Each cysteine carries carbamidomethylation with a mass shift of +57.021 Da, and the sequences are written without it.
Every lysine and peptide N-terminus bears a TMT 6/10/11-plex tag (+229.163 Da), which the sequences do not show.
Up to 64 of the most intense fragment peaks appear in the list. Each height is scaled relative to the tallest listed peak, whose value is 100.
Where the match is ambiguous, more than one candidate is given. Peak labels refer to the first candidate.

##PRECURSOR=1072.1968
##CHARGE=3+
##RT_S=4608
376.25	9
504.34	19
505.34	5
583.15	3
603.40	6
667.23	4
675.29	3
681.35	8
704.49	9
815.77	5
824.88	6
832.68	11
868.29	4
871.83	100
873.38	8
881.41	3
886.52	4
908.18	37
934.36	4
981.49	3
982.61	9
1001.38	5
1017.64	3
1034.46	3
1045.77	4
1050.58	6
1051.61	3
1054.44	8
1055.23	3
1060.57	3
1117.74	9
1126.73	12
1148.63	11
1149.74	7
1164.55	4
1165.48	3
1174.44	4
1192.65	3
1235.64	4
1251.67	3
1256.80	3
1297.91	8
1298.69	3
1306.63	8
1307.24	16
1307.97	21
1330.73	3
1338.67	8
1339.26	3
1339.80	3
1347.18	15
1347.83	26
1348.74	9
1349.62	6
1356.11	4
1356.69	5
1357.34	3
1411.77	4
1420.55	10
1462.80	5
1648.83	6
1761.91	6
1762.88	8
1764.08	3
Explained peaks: y1 +K = 376.25; y2 +Q = 504.34; y3 +V = 603.40; y4 +T = 704.49; y5 +Q = 832.68; y7 +SM = 1050.58; y9 +SN = 1251.67; y10 +S = 1338.67; b6 = 886.52; b8 +DF = 1148.63; b9 +S = 1235.64; b11 +LN = 1462.80; b13 +DA = 1648.83; b13 2+ = 824.88; b14 +L = 1761.91; b14 2+ = 881.41; b16 2+ +DS = 982.61; b19 2+ +SNS = 1126.73; b23 2+ = 1356.11; b24 2+ +Q = 1420.55; y16-H2O 2+ = 981.49; b10-H2O = 1330.73; b19-H2O 2+ = 1117.74; b23-H2O 2+ = 1347.18; b22 2+ or y22-H2O 2+ = 1306.63; y2 isotope = 505.34; y7 isotope = 1051.61; b8 isotope = 1149.74; b14 isotope = 1762.88
Proposed peptide: LLEDGEDFSLNDALDSSNSMQTVQK, 0.99
Chemical formula: C130[13C]8H222N32[15N]2O51S; Calculated mass: 3213.5753 Da; Share of listed intensity explained: 39%; Backbone bonds with an ion: 15 of 24; From protein: Keratin, type I cytoskeletal 18 (Krt18, P05784); Organism: Mus musculus

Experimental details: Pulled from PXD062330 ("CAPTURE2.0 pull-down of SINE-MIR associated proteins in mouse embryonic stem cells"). The material is from Mus musculus. Recorded for this sample: strain: embryonic stem cells; material: cells; extract: CAPTURE2.0 biotin pull-down (biotinylated dCas9 with MIR-targeting sgRNAs). The peptides result from digestion with trypsin. Spectra were recorded on Orbitrap Eclipse using CID fragmentation. The fragment scans are low resolution (about ±0.5 m/z).